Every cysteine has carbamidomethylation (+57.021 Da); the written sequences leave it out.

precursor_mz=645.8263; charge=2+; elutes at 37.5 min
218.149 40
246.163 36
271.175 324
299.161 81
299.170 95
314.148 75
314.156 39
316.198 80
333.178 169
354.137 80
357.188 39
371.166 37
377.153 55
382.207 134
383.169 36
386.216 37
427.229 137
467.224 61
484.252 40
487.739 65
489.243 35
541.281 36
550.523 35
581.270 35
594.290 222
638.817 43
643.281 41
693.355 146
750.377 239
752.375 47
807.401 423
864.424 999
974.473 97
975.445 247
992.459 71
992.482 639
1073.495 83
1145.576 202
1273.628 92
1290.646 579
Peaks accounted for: y(2) at 218.149; a(4) at 271.175; b(4) at 299.170; y(3) at 333.178; b(5) at 427.229; b(6)-NH3 at 467.224; b(6) at 484.252; y(10)-H2O²⁺ at 487.739; b(7) at 541.281; b(8)-NH3 at 581.270; y(5) at 594.290; y(6) at 693.355; y(7) at 750.377; y(8) at 807.401; y(9) at 864.424; y(10)-H2O at 974.473; y(10)-NH3 at 975.445; y(10) at 992.482; b(12) at 1073.495; y(12)-NH3 at 1145.576; prec at 1290.646
Suggested sequence: AGGLQGGGVNFDAK
Confidence in the match: 0.99
Chemical formula: C55H87N17O19 | Calculated mass: 1289.6364 Da | Precursor mass error: +1.3 ppm | Explained intensity: 82% | Backbone bonds with an ion: 8 of 13 | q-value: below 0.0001 | Measured neutral mass: 1289.638 Da | Order taken from the database: A1-L4, N10-F11, A13-K14

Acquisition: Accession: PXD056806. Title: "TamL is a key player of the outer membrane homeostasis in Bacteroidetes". Derived from Flavobacterium johnsoniae. Conditions of this sample: medium: CYE medium. Proteins were cut into peptides with trypsin. The mass spectrometer used for acquisition was timsTOF Pro.